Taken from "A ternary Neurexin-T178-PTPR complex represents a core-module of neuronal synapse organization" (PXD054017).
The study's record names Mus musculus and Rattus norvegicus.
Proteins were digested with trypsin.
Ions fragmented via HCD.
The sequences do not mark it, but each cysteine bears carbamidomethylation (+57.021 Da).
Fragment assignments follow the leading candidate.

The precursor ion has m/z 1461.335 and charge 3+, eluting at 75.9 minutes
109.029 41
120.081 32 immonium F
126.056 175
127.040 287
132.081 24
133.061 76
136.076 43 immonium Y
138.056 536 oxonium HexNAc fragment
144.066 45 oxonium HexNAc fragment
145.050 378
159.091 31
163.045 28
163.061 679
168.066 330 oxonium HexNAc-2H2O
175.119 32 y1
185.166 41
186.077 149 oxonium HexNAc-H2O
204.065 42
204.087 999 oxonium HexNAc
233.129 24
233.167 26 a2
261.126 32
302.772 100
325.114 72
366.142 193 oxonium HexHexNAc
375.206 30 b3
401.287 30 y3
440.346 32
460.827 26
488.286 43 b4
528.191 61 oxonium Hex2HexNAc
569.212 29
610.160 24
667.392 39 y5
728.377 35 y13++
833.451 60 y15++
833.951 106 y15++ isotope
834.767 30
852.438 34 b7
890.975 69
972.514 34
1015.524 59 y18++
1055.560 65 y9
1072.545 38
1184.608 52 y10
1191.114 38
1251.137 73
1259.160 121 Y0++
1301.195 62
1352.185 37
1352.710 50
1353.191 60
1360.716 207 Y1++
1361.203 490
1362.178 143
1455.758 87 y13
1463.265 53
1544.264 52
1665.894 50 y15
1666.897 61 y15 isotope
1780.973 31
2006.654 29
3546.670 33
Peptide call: FLNLSYNPIGTIEGSMLHELLR plus an N-glycan near 1865 Da; its composition is open (confidence 0.90)
Observed mass: 4380.983 Da